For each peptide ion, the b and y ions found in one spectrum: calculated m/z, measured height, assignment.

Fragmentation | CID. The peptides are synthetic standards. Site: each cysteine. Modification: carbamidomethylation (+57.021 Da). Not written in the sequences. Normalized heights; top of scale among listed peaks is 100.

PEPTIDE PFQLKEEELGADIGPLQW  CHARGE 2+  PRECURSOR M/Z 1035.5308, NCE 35
333.156;6 = y2 | 373.187;7 = b3
446.240;1 = y3 | 486.271;7 = b4
543.293;26 = y4 | 586.303;1 = b10^2+
600.314;69 = y5 | 614.366;7 = b5
679.335;3 = b12^2+ | 713.398;36 = y6
743.409;7 = b6 | 764.388;1 = b14^2+
812.914;4 = b15^2+ | 828.425;28 = y7
849.441;1 = y15^2+ | 869.457;10 = b16^2+
872.451;26 = b7 | 899.462;10 = y8
913.470;7 = y16^2+ | 933.486;77 = b17^2+
956.484;56 = y9 | 1001.494;54 = b8
1069.568;33 = y10 | 1114.578;100 = b9
1171.599;19 = b10 | 1198.610;13 = y11
1242.636;53 = b11 | 1327.653;6 = y12
1357.663;51 = b12 | 1456.695;8 = y13
1470.747;98 = b13 | 1527.769;28 = b14
1584.790;6 = y14 | 1624.822;1 = b15
1697.875;5 = y15 | 1737.906;15 = b16
1825.933;1 = y16 | 1865.964;1 = b17
1973.001;1 = y17

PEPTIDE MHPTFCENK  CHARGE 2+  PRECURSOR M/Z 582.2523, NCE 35
261.156;1 = y2 | 269.107;44 = b2
349.152;1 = y5^2+ | 366.159;1 = b3
390.198;1 = y3 | 448.203;2 = y7^2+
452.178;1 = b7^2+ | 467.207;1 = b4
509.199;1 = b8^2+ | 516.732;4 = y8^2+
614.276;1 = b5 | 697.297;1 = y5
774.306;1 = b6 | 798.345;1 = y6
895.398;100 = y7 | 903.349;2 = b7
1017.392;1 = b8 | 1032.457;1 = y8

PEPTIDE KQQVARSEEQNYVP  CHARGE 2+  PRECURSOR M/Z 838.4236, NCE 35
257.161;1 = b2 | 378.202;1 = y3
385.219;1 = b3 | 464.254;1 = b8^2+
484.288;1 = b4 | 492.245;1 = y4
555.325;1 = b5 | 561.265;1 = y9^2+
620.304;1 = y5 | 646.318;1 = y11^2+
649.826;1 = b11^2+ | 710.347;1 = y12^2+
711.426;1 = b6 | 731.358;14 = b12^2+
749.346;1 = y6 | 774.376;2 = y13^2+
780.892;100 = b13^2+ | 798.458;1 = b7
927.501;1 = b8 | 965.421;1 = y8
1056.543;1 = b9 | 1121.522;1 = y9
1184.602;1 = b10 | 1192.559;1 = y10
1291.628;1 = y11 | 1298.645;1 = b11
1419.686;1 = y12 | 1461.708;1 = b12
1547.745;1 = y13 | 1560.776;1 = b13

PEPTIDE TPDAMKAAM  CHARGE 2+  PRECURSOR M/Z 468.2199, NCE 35
150.058;21 = y1 | 199.108;16 = b2
210.617;1 = y4^2+ | 221.095;3 = y2
276.138;1 = y5^2+ | 292.133;2 = y3
314.135;8 = b3 | 358.176;3 = b7^2+
369.170;6 = y7^2+ | 385.172;13 = b4
393.694;24 = b8^2+ | 417.696;100 = y8^2+
420.228;13 = y4 | 516.212;5 = b5
551.268;21 = y5 | 622.305;14 = y6
644.307;5 = b6 | 715.344;5 = b7
737.332;36 = y7 | 786.381;39 = b8
834.385;4 = y8

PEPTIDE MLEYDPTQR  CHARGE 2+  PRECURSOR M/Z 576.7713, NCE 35
175.119;1 = y1 | 245.132;34 = b2
251.143;3 = y4^2+ | 303.178;2 = y2
308.656;1 = y5^2+ | 374.174;33 = b3
390.188;5 = y6^2+ | 404.225;2 = y3
454.709;9 = y7^2+ | 501.278;60 = y4
511.251;10 = y8^2+ | 537.238;17 = b4
616.305;45 = y5 | 652.265;31 = b5
749.317;1 = b6 | 779.368;79 = y6
850.365;1 = b7 | 908.411;100 = y7
978.424;3 = b8 | 1021.495;7 = y8

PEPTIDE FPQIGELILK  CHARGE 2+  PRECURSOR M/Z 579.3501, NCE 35
245.128;5 = b2 | 260.197;5 = y2
336.718;1 = y6^2+ | 373.187;9 = b3
373.281;9 = y3 | 393.260;1 = y7^2+
457.289;4 = y8^2+ | 486.271;21 = b4
486.365;21 = y4 | 505.816;100 = y9^2+
543.293;1 = b5 | 615.408;3 = y5
672.335;50 = b6 | 672.429;50 = y6
785.419;32 = b7 | 785.513;32 = y7
898.503;7 = b8 | 913.572;26 = y8
1010.624;4 = y9 | 1011.587;6 = b9

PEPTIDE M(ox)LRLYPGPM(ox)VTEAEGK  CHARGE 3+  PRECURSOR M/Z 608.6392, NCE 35
204.134;2 = y2 | 209.118;1 = b3^2+
261.127;1 = b2 | 265.660;1 = b4^2+
267.132;1 = y5^2+ | 317.656;1 = y6^2+
333.177;3 = y3 | 347.191;2 = b5^2+
367.190;1 = y7^2+ | 395.718;3 = b6^2+
404.214;3 = y4 | 417.228;1 = b3
424.228;5 = b7^2+ | 440.708;1 = y8^2+
472.755;4 = b8^2+ | 489.234;42 = y9^2+
517.745;1 = y10^2+ | 530.312;4 = b4
533.257;5 = y5 | 546.272;20 = b9^2+
566.271;100 = y11^2+ | 595.807;20 = b10^2+
634.304;17 = y6 | 646.331;6 = b11^2+
647.803;5 = y12^2+ | 693.375;54 = b5
704.345;2 = y13^2+ | 710.852;4 = b12^2+
733.373;13 = y7 | 746.370;5 = b13^2+
782.395;4 = y14^2+ | 790.428;1 = b6
810.892;15 = b14^2+ | 838.937;1 = y15^2+
839.402;2 = b15^2+ | 847.449;29 = b7
880.408;4 = y8 | 944.502;1 = b8
977.461;4 = y9 | 1034.482;4 = y10
1091.538;1 = b9 | 1131.535;2 = y11
1190.606;1 = b10 | 1291.654;1 = b11

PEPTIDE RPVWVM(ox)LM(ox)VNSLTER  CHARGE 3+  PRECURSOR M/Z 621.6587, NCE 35
175.119;1 = y1 | 177.118;1 = b3^2+
203.108;1 = y3^2+ | 254.161;9 = b2
270.158;2 = b4^2+ | 303.166;4 = y5^2+
304.162;7 = y2 | 319.692;2 = b5^2+
353.230;8 = b3 | 360.188;7 = y6^2+
393.210;18 = b6^2+ | 405.209;27 = y3
409.722;5 = y7^2+ | 449.752;33 = b7^2+
483.240;12 = y8^2+ | 518.293;22 = y4
523.270;90 = b8^2+ | 539.309;23 = b4
539.782;23 = y9^2+ | 572.804;100 = b9^2+
605.325;48 = y5 | 613.299;98 = y10^2+
629.825;3 = b10^2+ | 638.377;17 = b5
662.834;4 = y11^2+ | 673.341;22 = b11^2+
719.368;62 = y6 | 729.883;10 = b12^2+
755.873;26 = y12^2+ | 785.413;20 = b6
805.407;6 = y13^2+ | 818.437;45 = y7
844.929;8 = b14^2+ | 853.934;12 = y14^2+
898.497;12 = b7 | 965.472;14 = y8
1045.532;11 = b8 | 1078.556;10 = y9
1144.601;4 = b9 | 1225.592;1 = y10
1258.644;1 = b10 | 1345.676;1 = b11

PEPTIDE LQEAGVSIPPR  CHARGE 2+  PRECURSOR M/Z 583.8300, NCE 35
175.119;3 = y1 | 242.150;6 = b2
272.172;4 = y2 | 285.174;1 = y5^2+
363.219;1 = y7^2+ | 369.224;100 = y3
371.193;4 = b3 | 442.230;4 = b4
463.259;3 = y9^2+ | 482.309;13 = y4
499.251;4 = b5 | 527.288;7 = y10^2+
569.341;42 = y5 | 598.320;6 = b6
668.409;10 = y6 | 685.352;4 = b7
725.430;16 = y7 | 796.468;13 = y8
798.436;25 = b8 | 895.488;1 = b9
925.510;26 = y9 | 992.541;1 = b10
1053.569;1 = y10

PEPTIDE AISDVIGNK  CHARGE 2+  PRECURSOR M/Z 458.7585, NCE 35
147.113;1 = y1 | 185.128;22 = b2
216.134;1 = y4^2+ | 261.156;2 = y2
272.160;3 = b3 | 318.177;12 = y3
323.182;1 = y6^2+ | 366.698;5 = y7^2+
387.187;2 = b4 | 423.240;2 = y8^2+
431.261;11 = y4 | 486.256;9 = b5
530.330;3 = y5 | 599.340;13 = b6
645.357;6 = y6 | 656.361;1 = b7
732.389;100 = y7 | 770.404;1 = b8
845.473;1 = y8

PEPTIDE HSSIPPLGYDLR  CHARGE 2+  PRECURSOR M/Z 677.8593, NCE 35
225.098;11 = b2 | 288.203;26 = y2
310.164;1 = b6^2+ | 312.130;6 = b3
395.216;1 = b8^2+ | 403.230;1 = y3
417.229;2 = y7^2+ | 425.214;27 = b4
465.756;6 = y8^2+ | 522.267;3 = b5
522.298;3 = y9^2+ | 534.261;8 = b10^2+
566.293;2 = y4 | 609.330;5 = y11^2+
619.320;2 = b6 | 623.315;6 = y5
732.404;2 = b7 | 736.399;2 = y6
789.425;2 = b8 | 833.452;11 = y7
930.504;100 = y8 | 952.489;1 = b9
1043.588;10 = y9 | 1067.516;29 = b10
1130.620;15 = y10 | 1180.600;2 = b11
1217.652;9 = y11